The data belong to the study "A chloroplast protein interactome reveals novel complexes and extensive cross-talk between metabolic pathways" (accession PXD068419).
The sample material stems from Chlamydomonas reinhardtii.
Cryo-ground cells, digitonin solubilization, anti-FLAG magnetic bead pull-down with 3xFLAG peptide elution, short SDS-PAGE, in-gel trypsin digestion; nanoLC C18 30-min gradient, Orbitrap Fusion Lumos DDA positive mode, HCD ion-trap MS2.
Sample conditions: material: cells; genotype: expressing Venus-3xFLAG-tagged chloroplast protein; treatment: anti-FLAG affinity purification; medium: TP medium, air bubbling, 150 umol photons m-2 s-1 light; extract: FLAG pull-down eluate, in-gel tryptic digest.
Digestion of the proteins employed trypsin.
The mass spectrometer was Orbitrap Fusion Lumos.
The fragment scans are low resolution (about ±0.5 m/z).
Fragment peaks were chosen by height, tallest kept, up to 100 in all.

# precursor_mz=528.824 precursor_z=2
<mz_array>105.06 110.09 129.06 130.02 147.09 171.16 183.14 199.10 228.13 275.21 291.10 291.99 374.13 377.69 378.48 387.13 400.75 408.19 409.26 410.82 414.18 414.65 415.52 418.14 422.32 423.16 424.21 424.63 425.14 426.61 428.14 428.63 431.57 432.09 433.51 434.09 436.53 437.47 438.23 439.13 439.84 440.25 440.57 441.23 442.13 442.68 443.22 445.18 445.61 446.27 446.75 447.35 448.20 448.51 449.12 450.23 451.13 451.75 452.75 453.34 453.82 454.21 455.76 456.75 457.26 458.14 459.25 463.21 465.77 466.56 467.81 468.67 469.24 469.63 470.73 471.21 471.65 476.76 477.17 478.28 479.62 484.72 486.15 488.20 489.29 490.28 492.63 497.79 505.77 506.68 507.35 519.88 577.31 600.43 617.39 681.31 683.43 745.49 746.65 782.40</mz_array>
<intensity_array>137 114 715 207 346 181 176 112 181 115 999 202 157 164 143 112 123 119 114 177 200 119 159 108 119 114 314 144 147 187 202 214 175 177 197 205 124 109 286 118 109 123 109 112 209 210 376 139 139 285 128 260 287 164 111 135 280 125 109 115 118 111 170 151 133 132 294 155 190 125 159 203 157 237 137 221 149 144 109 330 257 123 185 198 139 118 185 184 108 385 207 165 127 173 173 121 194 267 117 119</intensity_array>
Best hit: TPIKQDVKK, secure, 99%
Chemical formula: C47H85N13O14
Monoisotopic mass: 1055.6339 Da
Intensity explained: 17%
Organism: Chlamydomonas reinhardtii
Order not fixed by the main ion series: Q5-D6
Marked peaks: 129.06 -> y1-H2O, 147.09 -> y1, 171.16 -> a2, 199.10 -> b2, 275.21 -> y2, 422.32 -> b4-H2O, 440.25 -> b4, 478.28 -> y8²⁺, 519.88 -> parent-H2O²⁺, 617.39 -> y5, 683.43 -> b6, 745.49 -> y6, 746.65 -> y6 iso1, 782.40 -> b7